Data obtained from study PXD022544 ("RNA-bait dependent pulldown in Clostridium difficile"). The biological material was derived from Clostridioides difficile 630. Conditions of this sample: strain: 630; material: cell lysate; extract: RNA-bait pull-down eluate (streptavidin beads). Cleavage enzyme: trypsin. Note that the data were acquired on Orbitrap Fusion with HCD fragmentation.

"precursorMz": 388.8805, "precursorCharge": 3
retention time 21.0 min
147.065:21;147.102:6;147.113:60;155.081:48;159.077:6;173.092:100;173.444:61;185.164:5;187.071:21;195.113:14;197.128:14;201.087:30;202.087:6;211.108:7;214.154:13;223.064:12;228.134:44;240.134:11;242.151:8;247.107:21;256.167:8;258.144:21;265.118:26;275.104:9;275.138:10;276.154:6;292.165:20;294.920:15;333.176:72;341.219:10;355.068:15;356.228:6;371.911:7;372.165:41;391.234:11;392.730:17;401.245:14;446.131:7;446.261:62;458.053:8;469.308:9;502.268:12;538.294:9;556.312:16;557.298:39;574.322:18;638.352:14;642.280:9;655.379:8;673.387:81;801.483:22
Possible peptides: {"AEYKVQIGEK": "confident"}
Chemical formula: C52H85N13O17; Calculated monoisotopic mass: 1163.6186 Da; Intensity explained: 63%; Bonds covered: 8 of 9; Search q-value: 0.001; Protein match: Cell division protein FtsZ (ftsZ, Q182X9); Residues: 56-65; Species: Clostridioides difficile; Neutral mass: 1163.620 Da
Peak annotations:
mz,ion
147.113,y1
276.154,y2
333.176,y3
446.261,y4
574.322,y5
673.387,y6
801.483,y7
401.245,y7++
201.087,b2
258.144,y2-H2O
556.312,y5-H2O
557.298,y5-NH3
655.379,y6-H2O
392.730,y7-NH3++
538.294,y9-H2O++
173.092,a2
159.077,internal GE-CO
187.071,internal GE
214.154,internal QI-CO
228.134,internal VQ
242.151,internal QI
292.165,internal YK
341.219,internal VQI
356.228,internal KVQ
391.234,internal YKV